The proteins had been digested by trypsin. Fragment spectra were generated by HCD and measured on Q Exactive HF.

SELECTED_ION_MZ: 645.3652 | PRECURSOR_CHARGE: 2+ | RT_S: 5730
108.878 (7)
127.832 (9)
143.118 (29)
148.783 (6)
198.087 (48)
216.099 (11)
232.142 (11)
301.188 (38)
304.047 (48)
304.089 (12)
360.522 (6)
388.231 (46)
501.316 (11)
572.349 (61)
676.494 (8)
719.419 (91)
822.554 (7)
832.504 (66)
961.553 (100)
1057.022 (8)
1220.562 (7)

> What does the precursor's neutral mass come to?
First m/z − 1.00728, then × 2: 1288.716 Da.

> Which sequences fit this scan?
ASGIELFAIGVGR
ID confidence: 99%

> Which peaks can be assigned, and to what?
961.553: y9 | 719.419: y7 | 832.504: y8 | 572.349: y6 | 198.087: b3-H2O | 388.231: y4 | 216.099: b3 | 501.316: y5 | 232.142: y2

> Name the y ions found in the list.
y2, y4, y5, y6, y7, y8 and y9.

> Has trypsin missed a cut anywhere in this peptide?
Zero missed sites.

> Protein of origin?
Matrilin-1 (Matn1, P51942), residues 174 to 186.